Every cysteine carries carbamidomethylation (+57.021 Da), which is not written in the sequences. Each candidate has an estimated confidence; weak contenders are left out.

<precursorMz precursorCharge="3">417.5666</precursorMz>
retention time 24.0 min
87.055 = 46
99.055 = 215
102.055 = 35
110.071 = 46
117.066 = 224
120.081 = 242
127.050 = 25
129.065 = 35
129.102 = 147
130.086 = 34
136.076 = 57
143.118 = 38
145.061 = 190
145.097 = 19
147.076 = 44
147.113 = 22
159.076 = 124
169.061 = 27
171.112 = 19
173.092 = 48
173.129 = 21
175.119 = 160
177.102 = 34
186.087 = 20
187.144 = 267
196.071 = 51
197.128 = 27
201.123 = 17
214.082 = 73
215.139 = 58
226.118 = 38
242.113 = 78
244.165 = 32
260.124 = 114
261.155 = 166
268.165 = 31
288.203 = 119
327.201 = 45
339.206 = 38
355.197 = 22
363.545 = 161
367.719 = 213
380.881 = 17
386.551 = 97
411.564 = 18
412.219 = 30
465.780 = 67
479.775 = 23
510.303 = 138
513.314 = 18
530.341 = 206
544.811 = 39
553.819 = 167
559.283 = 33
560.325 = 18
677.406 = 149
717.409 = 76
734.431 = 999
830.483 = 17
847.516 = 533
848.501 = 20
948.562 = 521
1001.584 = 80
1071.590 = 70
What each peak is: 175.119 = y1 +R | 288.203 = y2 +I | 530.341 = y4 +NK | 677.406 = y5 +F | 339.206 = y5++ | 734.431 = y6 +G | 367.719 = y6++ | 847.516 = y7 +L | 948.562 = y8 +T | 510.303 = y9++ +A | 553.819 = y10++ +S | 145.061 = b2 +GS | 513.314 = y4-NH3 | 717.409 = y6-NH3 | 830.483 = y7-NH3 | 465.780 = y8-H2O++ | 1001.584 = y9-H2O | 544.811 = y10-H2O++ | 127.050 = b2-H2O | 214.082 = b3-H2O | 117.066 = a2 | 411.564 = parent-H2O+++ | 143.118 = internal-LG-CO | 145.097 = internal-AT-CO | 159.076 = internal-SA | 171.112 = internal-LG | 173.092 = internal-AT | 187.144 = internal-TL-CO | 197.128 = internal-TL-H2O | 215.139 = internal-TL | 242.113 = internal-SAT-H2O | 260.124 = internal-SAT | 87.055 = imm N | 120.081 = imm F
Best hit: GSSATLGFNKIR, confident, 99%
Modifications: none
Elemental formula: C54H91N17O17
Calculated monoisotopic mass: 1249.6779 Da
Error: +0.1 ppm
Intensity explained: 76%
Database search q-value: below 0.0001
Protein match: HPt domain-containing protein (SMACR_06235, A0A8S8ZMH7)
Stretches of unproven order: G1-S2, N9-K10

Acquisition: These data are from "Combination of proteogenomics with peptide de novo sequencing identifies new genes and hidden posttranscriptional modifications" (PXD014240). The sample material stems from Sordaria macrospora. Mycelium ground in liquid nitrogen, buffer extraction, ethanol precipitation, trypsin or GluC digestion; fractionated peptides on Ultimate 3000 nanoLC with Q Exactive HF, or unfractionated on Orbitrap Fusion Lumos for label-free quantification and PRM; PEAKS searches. Conditions of this sample: strain: R19027 (wild type); genotype: wild type; genome: PRJNA391581; material: mycelium; time: 7 days; medium: BMM liquid medium; method: trypsin digestion, pH 8. Peptides were produced with trypsin as the protease.